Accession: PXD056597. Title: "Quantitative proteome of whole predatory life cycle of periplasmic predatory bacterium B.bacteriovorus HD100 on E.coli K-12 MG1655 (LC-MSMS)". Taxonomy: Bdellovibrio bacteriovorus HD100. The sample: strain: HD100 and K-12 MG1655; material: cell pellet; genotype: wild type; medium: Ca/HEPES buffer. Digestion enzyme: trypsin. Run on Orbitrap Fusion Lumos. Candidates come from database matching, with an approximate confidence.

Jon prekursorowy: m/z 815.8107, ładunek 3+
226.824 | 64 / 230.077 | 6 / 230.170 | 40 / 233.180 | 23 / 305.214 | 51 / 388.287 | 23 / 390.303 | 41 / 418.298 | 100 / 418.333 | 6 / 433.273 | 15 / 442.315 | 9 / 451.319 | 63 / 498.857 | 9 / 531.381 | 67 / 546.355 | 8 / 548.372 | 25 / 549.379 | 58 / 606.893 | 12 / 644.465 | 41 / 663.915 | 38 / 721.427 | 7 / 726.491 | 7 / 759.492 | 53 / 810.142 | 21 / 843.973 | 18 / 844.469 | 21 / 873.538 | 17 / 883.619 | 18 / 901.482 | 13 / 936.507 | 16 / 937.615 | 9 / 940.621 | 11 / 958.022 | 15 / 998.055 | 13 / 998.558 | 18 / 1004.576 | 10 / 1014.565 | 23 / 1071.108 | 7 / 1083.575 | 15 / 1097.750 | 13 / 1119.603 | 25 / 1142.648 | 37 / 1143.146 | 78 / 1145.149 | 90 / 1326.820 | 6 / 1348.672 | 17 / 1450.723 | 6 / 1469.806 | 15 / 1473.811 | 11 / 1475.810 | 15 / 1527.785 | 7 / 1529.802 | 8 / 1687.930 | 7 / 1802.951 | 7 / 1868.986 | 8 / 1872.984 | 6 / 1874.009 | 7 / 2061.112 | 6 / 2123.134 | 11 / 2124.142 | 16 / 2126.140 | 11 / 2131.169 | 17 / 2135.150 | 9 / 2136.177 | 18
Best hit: [TMTpro]-ILLDNMDNDTLK[TMTpro]K[TMTpro] (99%)
Chemical formula: C89[13C]21H188N20[15N]6O32S | Calculated mass: 2444.4130 Da | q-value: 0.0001 | Protein match: Probable nicotinate-nucleotide pyrophosphorylase [carboxylating] (nadC, Q6MJL3) | Species: Bdellovibrio bacteriovorus | Order taken from the database: none
Marked peaks: b1 (418.298), b2 (531.381), y1 (451.319), y4²⁺ (549.379), b4 (759.492), intact tag (305.214), b3 (644.465), a1 (390.303), y6²⁺ (663.915), b7 (1119.603), y12²⁺ (1014.565), y9²⁺ M+1 (844.469), precursor-NH3³⁺ (810.142), b12²⁺ M+1 (998.558), y9²⁺ (843.973), y2 (883.619), b5 (873.538), b9 (1348.672), y11²⁺ (958.022), y10²⁺ (901.482), b12²⁺ (998.055), y4 (1097.750), y5²⁺ (606.893), b6 (1004.576), y2²⁺ (442.315), y3²⁺ (498.857), y7²⁺ (721.427), int DN (230.077), y6 (1326.820)